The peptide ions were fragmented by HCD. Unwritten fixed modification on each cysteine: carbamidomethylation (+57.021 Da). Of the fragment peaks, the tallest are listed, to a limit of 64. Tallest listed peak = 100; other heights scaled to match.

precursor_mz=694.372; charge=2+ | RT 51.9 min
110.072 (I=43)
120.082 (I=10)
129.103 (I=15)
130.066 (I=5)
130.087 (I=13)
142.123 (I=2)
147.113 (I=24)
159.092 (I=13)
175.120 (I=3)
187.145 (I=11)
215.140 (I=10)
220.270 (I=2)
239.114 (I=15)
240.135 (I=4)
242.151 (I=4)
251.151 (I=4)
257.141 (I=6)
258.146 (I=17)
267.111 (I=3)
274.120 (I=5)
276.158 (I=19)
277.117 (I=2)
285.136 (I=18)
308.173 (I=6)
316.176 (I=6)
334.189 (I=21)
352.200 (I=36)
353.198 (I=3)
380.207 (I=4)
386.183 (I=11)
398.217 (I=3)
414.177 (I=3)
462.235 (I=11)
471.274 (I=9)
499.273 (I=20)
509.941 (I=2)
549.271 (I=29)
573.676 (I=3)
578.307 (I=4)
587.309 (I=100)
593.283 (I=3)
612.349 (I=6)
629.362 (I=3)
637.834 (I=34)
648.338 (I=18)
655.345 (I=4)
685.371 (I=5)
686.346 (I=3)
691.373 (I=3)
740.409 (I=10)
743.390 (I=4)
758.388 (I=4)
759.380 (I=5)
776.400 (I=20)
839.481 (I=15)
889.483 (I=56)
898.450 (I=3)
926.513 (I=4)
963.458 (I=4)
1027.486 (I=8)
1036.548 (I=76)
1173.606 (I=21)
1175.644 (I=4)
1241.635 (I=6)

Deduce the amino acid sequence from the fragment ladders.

Since the precursor at m/z 694.372 has charge 2+, its neutral mass is 1386.729 Da.

y ions in order from the C-terminus, measured from water plus a proton (19.018):
y1 147.113: +128.095 = K
y2 276.158: +129.045 = E
y3 462.235: +186.077 = W
y4 549.271: +87.036 = S
y5 648.338: +99.067 = V
y6 776.400: +128.062 = Q
y7 889.483: +113.083 = L/I
y8 1036.548: +147.065 = F
y9 1173.606: +137.058 = H
MH+ minus the last y ion: 214.13 = tentatively L/I + T, order unknown

Take a proton (1.007) as the start and read the b series from the N-terminus:
b2 215.140: +214.133 = tentatively L/I + T, order unknown
b3 352.200: +137.060 = H
b4 499.273: +147.073 = F
b5 612.349: +113.076 = L/I
b6 740.409: +128.060 = Q
b7 839.481: +99.072 = V
b8 926.513: +87.032 = S
b10 1241.635: +315.122 = tentatively E + W, order unknown
Whole peptide (MH+, less water) minus the last b ion: 128.09 = K

Together the steps give [214.133]HFLQVSWEK, with each open stretch written as its mass. Read L as L or I.

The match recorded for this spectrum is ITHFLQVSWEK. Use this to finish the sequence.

IT accounts for the 214.133 gap (calc. 214.132).
Whole peptide: calculated 1386.730 Da, measured 1386.729.

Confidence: 99%
What each peak is: 110.072: immonium H, 120.082: immonium F, 129.103: y1-H2O+, 130.087: y1-NH3+, 147.113: y1+, 159.092: immonium W, 187.145: a2+, 215.140: b2+, 239.114: internal TH, 242.151: internal LQ, 257.141: internal HF-CO, 258.146: y2-H2O+, 274.120: internal SW, 276.158: y2+, 285.136: internal HF, 334.189: b3-H2O+, 352.200: b3+, 386.183: internal THF, 462.235: y3+, 471.274: a4+, 499.273: b4+, 549.271: y4+, 578.307: y9-H2O++, 587.309: y9++, 612.349: b5+, 637.834: y10++, 648.338: y5+, 685.371: parent-H2O++, 740.409: b6+, 758.388: y6-H2O+, 759.380: y6-NH3+, 776.400: y6+, 839.481: b7+, 889.483: y7+, 926.513: b8+, 1036.548: y8+, 1173.606: y9+, 1241.635: b10+